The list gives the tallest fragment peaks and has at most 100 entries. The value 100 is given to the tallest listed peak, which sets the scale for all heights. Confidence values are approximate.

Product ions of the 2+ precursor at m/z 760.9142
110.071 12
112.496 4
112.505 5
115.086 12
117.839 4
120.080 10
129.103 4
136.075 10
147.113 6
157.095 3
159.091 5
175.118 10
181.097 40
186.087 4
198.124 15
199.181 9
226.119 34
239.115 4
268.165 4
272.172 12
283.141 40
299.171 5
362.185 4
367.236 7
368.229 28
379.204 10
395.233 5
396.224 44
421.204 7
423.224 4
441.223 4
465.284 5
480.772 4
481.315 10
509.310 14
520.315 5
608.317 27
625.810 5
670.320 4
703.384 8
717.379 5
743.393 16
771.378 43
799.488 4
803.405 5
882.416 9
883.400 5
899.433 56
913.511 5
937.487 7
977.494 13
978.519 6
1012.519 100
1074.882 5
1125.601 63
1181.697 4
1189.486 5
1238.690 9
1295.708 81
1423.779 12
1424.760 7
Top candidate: PQGLILQYGTAGFR
How sure: 99%
Other possibilities: none
Modified residues: none; Precursor mass error: -0.6 ppm; Intensity explained: 72%; Bond coverage: 10 of 13; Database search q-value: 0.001; Source protein: Phosphoacetylglucosamine mutase (Pgm3, A6I1U8); Position in protein: 16-29; Taxon: Rattus norvegicus; Stretches of unproven order: G9-A11, G12-F13
Peak identities:
y1: 175.118
y3: 379.204
y6: 608.317
y7: 771.378
y8: 899.433
y9: 1012.519
y10: 1125.601
y11: 1238.690
y12: 1295.708
y13: 1423.779
b2: 226.119
b3: 283.141
b4: 396.224
b5: 509.310
b8: 913.511
y3-NH3: 362.185
y8-NH3: 882.416
y8-H2O(2+): 441.223
y13-H2O(2+): 703.384
a2: 198.124
a4: 368.229
a5: 481.315
int. QG: 186.087
int. QGL: 299.171
imm. F: 120.080
imm. Y: 136.075

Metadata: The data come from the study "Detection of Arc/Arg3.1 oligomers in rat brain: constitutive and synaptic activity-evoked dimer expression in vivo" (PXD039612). Organism(s): Rattus norvegicus. Peptides were produced with trypsin as the protease. Fragment spectra were generated by HCD and measured on Orbitrap Exploris 480.